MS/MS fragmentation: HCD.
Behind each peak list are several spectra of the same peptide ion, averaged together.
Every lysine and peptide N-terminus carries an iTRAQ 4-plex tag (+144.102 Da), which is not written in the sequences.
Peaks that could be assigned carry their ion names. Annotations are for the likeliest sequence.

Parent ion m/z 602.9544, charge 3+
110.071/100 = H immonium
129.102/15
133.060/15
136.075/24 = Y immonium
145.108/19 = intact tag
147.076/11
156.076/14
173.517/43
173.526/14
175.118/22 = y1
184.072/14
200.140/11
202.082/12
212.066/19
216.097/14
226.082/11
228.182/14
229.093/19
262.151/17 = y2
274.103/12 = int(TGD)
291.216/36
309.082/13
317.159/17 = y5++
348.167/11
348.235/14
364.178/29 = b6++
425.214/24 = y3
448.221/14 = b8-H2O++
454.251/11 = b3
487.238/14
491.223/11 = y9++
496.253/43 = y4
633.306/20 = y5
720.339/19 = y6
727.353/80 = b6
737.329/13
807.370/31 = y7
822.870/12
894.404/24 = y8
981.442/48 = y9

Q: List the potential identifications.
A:
1. HTATGDVSSSSHAYSR (0.99)

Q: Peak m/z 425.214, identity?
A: Assignment for m/z 425.214: y3, i.e. the last 3 residues (YSR), charge 1+.